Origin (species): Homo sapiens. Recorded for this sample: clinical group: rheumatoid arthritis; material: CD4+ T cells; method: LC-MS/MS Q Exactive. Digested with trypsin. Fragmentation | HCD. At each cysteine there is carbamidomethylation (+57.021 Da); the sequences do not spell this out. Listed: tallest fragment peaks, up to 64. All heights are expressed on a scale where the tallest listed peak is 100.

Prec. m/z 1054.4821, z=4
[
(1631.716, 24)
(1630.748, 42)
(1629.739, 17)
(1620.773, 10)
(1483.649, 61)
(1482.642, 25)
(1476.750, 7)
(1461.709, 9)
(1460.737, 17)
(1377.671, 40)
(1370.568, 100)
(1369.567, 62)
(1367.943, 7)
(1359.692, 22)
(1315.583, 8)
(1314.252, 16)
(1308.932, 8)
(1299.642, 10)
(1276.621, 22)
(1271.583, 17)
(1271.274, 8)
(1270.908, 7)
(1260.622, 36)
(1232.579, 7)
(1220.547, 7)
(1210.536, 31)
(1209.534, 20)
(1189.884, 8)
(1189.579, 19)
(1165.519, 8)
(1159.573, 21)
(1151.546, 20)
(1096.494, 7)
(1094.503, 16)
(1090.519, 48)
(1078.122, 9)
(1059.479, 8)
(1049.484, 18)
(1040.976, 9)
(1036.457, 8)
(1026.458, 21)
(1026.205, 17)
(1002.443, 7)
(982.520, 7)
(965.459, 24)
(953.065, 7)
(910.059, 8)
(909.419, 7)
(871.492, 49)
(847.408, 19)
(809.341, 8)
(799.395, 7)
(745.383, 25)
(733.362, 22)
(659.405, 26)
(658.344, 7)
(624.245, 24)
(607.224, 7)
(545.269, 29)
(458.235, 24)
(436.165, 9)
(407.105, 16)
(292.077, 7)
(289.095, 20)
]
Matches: {"ICMDEDGNEKRPGDVWTLPDQCHTVTCQPDGQTLLK isolated at M+1": 0.90}
PTMs: only the fixed ones; Formula: C175H277N51O62S4; Calculated monoisotopic mass: 4212.8973 Da; Share of listed intensity explained: 21%; Protein's organism: Homo sapiens; Precursor neutral mass: 4213.899 Da (M+1 peak)
Labelled peaks: 871.492 (y8) | 1260.622 (y11) | 659.405 (y6) | 1359.692 (y12) | 1159.573 (y10) | 1049.484 (y18++) | 1460.737 (y13) | 1314.252 (y34+++) | 407.105 (int. CMD) | 1040.976 (y18-NH3++) | 809.341 (b14++) | 1002.443 (b17++) | 799.395 (y14++) | 982.520 (y9-NH3)